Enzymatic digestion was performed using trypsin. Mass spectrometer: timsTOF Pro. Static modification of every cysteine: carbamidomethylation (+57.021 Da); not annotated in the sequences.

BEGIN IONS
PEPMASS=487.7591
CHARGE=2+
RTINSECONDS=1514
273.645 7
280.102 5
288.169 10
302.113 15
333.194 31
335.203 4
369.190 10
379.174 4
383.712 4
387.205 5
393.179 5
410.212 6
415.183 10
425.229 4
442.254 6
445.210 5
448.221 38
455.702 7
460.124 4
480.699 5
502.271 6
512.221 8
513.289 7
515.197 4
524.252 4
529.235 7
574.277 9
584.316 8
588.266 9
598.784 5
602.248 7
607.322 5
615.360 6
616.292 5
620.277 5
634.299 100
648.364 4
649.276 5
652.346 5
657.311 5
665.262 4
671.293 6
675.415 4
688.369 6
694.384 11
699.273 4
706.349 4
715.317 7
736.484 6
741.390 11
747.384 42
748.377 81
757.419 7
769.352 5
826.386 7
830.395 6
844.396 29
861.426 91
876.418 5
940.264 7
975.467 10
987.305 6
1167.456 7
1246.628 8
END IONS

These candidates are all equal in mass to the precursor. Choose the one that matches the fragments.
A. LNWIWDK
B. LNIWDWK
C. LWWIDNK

B: LNIWDWK. Matched b and y ions: 3 for A, 5 for B and 1 for C.

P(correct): 99%
Fragment ions:
333.19,y2 +WK
448.22,y3 +D
634.30,y4 +W
747.38,y5 +I
861.43,y6 +N
616.29,y4-H2O
844.40,y6-NH3
302.11,internal-WD